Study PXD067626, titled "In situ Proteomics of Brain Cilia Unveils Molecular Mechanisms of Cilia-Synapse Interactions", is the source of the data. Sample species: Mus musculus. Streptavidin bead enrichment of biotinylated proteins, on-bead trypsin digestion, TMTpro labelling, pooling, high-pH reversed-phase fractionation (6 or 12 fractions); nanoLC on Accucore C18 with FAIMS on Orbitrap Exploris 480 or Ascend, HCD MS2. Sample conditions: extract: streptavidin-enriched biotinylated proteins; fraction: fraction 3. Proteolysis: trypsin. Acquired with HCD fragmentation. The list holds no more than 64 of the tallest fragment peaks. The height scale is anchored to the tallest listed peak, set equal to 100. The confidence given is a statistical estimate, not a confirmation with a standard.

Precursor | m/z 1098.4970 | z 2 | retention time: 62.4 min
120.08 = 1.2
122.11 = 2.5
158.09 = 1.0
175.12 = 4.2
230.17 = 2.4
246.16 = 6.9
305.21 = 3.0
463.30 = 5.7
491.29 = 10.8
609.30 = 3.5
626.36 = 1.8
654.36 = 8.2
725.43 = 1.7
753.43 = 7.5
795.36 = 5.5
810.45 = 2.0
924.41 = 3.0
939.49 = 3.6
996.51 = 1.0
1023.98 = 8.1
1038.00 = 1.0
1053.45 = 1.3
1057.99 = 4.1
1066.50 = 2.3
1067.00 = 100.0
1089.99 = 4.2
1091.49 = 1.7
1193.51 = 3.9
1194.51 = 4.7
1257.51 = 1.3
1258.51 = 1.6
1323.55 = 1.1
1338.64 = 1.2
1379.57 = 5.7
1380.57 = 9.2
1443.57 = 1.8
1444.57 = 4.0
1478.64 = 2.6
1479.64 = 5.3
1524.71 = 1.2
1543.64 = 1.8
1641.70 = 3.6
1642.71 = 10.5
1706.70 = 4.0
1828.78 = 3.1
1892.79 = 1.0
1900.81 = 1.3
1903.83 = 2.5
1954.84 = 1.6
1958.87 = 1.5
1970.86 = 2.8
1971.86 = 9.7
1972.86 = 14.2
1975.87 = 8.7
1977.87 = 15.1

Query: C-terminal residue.
Arginine, symbol R.

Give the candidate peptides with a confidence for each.
- (+304.21)-WYVGEGM(+15.99)EEGEFSEAR: 99%

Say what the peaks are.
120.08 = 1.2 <immonium F>
122.11 = 2.5 <?>
158.09 = 1.0 <y1-NH3>
175.12 = 4.2 <y1>
230.17 = 2.4 <?>
246.16 = 6.9 <y2>
305.21 = 3.0 <tag ion>
463.30 = 5.7 <a1>
491.29 = 10.8 <b1>
609.30 = 3.5 <y5>
626.36 = 1.8 <a2>
654.36 = 8.2 <b2>
725.43 = 1.7 <a3>
753.43 = 7.5 <b3>
795.36 = 5.5 <y7>
810.45 = 2.0 <b4>
924.41 = 3.0 <y8>
939.49 = 3.6 <b5>
996.51 = 1.0 <b6>
1023.98 = 8.1 <?>
1038.00 = 1.0 <?>
1053.45 = 1.3 <y9>
1057.99 = 4.1 <?>
1066.50 = 2.3 <parent-CH4SO++>
1067.00 = 100.0 <?>
1089.99 = 4.2 <parent-NH3++>
1091.49 = 1.7 <?>
1193.51 = 3.9 <y11-CH4SO>
1194.51 = 4.7 <y11-CH4SO M+1>
1257.51 = 1.3 <y11>
1258.51 = 1.6 <y11 M+1>
1323.55 = 1.1 <?>
1338.64 = 1.2 <?>
1379.57 = 5.7 <y13-CH4SO>
1380.57 = 9.2 <y13-CH4SO M+1>
1443.57 = 1.8 <y13>
1444.57 = 4.0 <?>
1478.64 = 2.6 <y14-CH4SO>
1479.64 = 5.3 <?>
1524.71 = 1.2 <?>
1543.64 = 1.8 <?>
1641.70 = 3.6 <y15-CH4SO>
1642.71 = 10.5 <?>
1706.70 = 4.0 <?>
1828.78 = 3.1 <?>
1892.79 = 1.0 <?>
1900.81 = 1.3 <?>
1903.83 = 2.5 <?>
1954.84 = 1.6 <?>
1958.87 = 1.5 <?>
1970.86 = 2.8 <?>
1971.86 = 9.7 <?>
1972.86 = 14.2 <?>
1975.87 = 8.7 <?>
1977.87 = 15.1 <?>

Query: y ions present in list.
y1, y2, y5, y7, y8, y9, y11 and y13.